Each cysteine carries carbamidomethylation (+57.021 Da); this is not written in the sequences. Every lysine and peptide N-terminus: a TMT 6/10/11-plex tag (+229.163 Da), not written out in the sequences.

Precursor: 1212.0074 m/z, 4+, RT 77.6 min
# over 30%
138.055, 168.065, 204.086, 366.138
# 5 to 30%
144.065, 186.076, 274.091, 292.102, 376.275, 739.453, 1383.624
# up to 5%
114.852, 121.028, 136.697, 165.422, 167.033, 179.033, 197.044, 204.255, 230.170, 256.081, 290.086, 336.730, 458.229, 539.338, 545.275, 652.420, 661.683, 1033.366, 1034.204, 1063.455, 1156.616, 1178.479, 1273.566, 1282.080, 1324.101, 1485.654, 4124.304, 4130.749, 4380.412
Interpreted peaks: 138.055 is ox HexNAc fragment; 204.086 is ox HexNAc; 168.065 is ox HexNAc-2H2O; 366.138 is ox HexHexNAc; 186.076 is ox HexNAc-H2O; 144.065 is ox HexNAc fragment; 739.453 is y4; 1383.624 is Y1++; 376.275 is y1; 539.338 is y2; 230.170 is cleaved tag; 1178.479 is b9; 1282.080 is Y0++; 1156.616 is y8; 1063.455 is b8; 545.275 is b3; 652.420 is y3
Proposed peptide: EGETCGAEDNDTCGVSLYK carrying about 2280 Da of N-glycan of unsettled composition, taking the precursor as the M+2 isotope peak (prob. 0.90)
Observed mass: 4844.000 Da

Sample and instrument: Source organism: Mus musculus. Primary mouse lung fibroblasts were adapted for two weeks to different temperatures and medium osmolarities to study proteome and phosphoproteome adaptation to changes in water potential. Ten samples (five conditions in duplicate) were TMT-labelled, pooled and fractionated. Recorded for this sample: material: primary lung fibroblasts; tmt channels: control, hypoosmotic, hyperosmotic, low temperature, high temperature (duplicates) mixed in one run. The peptides result from digestion with trypsin. Data were collected with HCD fragmentation on Q Exactive.